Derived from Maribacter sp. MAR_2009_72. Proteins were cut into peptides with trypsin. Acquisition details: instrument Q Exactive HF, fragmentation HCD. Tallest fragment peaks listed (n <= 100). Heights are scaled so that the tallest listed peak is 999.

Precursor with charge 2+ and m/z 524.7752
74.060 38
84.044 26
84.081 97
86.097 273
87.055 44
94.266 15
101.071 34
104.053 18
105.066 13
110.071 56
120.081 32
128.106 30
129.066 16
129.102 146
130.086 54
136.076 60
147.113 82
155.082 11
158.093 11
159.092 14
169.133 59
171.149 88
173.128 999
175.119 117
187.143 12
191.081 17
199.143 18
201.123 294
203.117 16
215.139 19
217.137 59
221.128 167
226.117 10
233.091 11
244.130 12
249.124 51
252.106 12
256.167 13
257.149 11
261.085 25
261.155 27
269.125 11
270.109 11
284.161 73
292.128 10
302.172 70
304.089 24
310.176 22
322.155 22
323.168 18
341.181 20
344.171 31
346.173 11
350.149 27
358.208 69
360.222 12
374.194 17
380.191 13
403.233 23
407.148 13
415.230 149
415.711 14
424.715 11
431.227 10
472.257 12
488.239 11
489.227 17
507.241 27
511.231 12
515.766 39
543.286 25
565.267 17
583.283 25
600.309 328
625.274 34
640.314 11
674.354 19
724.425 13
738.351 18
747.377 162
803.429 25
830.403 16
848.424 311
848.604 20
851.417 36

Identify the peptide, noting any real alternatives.
- SITFGQGPNK	firm, 99%

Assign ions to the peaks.
| m/z | ion |
|---|---|
| 74.060 | immonium T |
| 84.044 | immonium Q-NH3 |
| 84.081 | immonium K-NH3 |
| 86.097 | immonium L/I |
| 87.055 | immonium N |
| 101.071 | immonium Q |
| 120.081 | immonium F |
| 129.102 | y1-H2O |
| 130.086 | y1-NH3 |
| 147.113 | y1 |
| 155.082 | GP internal |
| 173.128 | a2 |
| 187.143 | IT-CO internal |
| 201.123 | b2 |
| 215.139 | IT internal |
| 221.128 | TF-CO internal |
| 244.130 | y2-NH3 |
| 249.124 | TF internal |
| 261.155 | y2 |
| 269.125 | GPN internal |
| 284.161 | b3-H2O |
| 302.172 | b3 |
| 341.181 | y3-NH3 |
| 358.208 | y3 |
| 374.194 | y7++ |
| 415.230 | y4 |
| 415.711 | y8-H2O++ |
| 424.715 | y8++ |
| 431.227 | b4-H2O |
| 472.257 | y9-H2O++ |
| 515.766 | precursor-H2O++ |
| 543.286 | y5 |
| 583.283 | y6-NH3 |
| 600.309 | y6 |
| 747.377 | y7 |
| 848.424 | y8 |

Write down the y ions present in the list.
y1, y2, y3, y4, y5, y6, y7 and y8.